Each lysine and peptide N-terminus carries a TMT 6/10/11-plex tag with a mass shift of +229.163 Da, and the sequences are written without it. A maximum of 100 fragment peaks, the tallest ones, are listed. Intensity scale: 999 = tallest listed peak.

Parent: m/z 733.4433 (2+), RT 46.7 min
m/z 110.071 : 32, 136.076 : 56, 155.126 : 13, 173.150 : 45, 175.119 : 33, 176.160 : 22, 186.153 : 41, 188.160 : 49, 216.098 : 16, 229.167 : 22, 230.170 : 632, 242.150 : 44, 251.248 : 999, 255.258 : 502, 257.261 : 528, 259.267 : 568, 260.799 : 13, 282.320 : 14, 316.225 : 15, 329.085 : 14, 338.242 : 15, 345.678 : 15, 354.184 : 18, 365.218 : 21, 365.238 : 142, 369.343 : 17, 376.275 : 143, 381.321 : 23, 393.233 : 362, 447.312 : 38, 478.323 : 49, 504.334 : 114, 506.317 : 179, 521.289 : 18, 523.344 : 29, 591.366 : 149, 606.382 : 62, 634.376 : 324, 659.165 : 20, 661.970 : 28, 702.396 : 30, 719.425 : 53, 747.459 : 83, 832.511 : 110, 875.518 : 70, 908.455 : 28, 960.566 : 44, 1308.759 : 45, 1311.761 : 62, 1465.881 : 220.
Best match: YLQLQSGAK - firm, 99%
Error: +1.0 ppm | Matched intensity: 47% | Cleavages seen: 8 of 8 | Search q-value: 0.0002
Peak annotations:
  136.076 imm. Y
  216.098 SGA internal
  230.170 tag ion
  365.238 a1
  376.275 y1
  393.233 b1
  447.312 y2
  478.323 a2
  504.334 y3
  506.317 b2
  591.366 y4
  606.382 a3
  634.376 b3
  702.396 y5-NH3
  719.425 y5
  747.459 b4
  832.511 y6
  875.518 b5
  960.566 y7
  1465.881 p

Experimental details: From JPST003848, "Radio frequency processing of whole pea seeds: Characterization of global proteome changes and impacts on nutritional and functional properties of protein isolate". Origin (species): Lathyrus oleraceus subsp. oleraceus. Experimental condition: material: seed protein isolate. Peptides were produced with trypsin as the protease. Analysis was carried out on Q Exactive.